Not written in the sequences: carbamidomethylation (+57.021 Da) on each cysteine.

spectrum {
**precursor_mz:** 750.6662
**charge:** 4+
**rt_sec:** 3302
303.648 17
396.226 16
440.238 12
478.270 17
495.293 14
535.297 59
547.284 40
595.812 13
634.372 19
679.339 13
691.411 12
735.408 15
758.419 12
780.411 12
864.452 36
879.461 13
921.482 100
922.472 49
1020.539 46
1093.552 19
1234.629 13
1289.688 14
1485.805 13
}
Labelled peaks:
- y4, 478.270
- y5, 535.297
- y6, 634.372
- y7, 735.408
- y8, 864.452
- y9, 921.482
- y10, 1020.539
- b6, 679.339
- b7, 780.411
- b8, 879.461
- b8^2+, 440.238
- b10, 1093.552
- b10^2+, 547.284
- b11^2+, 595.812
- b12, 1289.688
- b14, 1485.805
- PLAN internal, 396.226
- PLANV internal, 495.293
Proposed sequence: KHNAEVTVVDPVPVPLANVVGETVGGVFR (high)
Mods: none
Chemical formula: C135H219N37O40
Theoretical neutral mass: 2998.6240 Da
Precursor mass error: +3.9 ppm
Share of listed intensity explained: 82%
Backbone bonds with an ion: 14 of 28
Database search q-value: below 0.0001
Protein's organism: Amycolatopsis mediterranei
Residues whose order the peaks leave open: K1-V6, V9-D10, P13-V14, P15-V19, G26-R29

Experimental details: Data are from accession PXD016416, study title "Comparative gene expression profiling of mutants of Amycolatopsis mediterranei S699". Sample source (organism): Amycolatopsis mediterranei S699. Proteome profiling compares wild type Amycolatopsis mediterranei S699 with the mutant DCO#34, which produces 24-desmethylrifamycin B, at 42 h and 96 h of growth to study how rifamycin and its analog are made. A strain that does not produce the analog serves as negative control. Sample details: material: cells. Protein cleavage by trypsin. Run on Q Exactive.